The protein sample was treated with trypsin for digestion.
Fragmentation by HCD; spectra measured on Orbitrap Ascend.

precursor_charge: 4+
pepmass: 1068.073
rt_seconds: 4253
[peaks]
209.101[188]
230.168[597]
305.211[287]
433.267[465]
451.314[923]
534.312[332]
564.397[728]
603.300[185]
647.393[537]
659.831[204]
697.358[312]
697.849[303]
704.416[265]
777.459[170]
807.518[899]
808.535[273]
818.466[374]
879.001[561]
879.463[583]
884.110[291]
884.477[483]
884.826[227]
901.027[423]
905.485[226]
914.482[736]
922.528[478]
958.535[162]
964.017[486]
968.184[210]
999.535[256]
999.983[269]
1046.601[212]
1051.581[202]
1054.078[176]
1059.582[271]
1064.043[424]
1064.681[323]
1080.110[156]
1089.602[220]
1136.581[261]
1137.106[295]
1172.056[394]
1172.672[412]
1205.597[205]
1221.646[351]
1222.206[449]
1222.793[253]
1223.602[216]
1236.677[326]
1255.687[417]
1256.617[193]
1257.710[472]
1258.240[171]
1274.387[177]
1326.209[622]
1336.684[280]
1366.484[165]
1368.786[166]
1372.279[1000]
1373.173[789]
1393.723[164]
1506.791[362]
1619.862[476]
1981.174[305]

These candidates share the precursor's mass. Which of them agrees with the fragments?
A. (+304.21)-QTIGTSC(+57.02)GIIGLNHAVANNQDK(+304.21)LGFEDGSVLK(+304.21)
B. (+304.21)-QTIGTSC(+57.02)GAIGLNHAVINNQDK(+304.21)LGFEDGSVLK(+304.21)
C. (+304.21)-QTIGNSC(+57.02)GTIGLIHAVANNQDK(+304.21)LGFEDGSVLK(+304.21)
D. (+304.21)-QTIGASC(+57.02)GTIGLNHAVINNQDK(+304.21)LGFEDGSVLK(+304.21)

C
A count of matched b and y ions gives 16 for A, 13 for B, 22 for C and 13 for D.

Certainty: 99%
Peak annotations: y1 (451.314); y2 (564.397); y5 (807.518); y6 (922.528); y7 (1051.581); y9 (1255.687); y10 (1368.786); y11^2 (901.027); y12^2 (958.535); y17^2 (1221.646); b1 (433.267); b2 (534.312); b3 (647.393); b4 (704.416); b5 (818.466); b6 (905.485); b9 (1223.602); b10 (1336.684); b11 (1393.723); b12 (1506.791); b13 (1619.862); b15^2 (914.482); b16^2 (964.017); b17^2 (999.535); b9-H2O (1205.597); tag ion (305.211)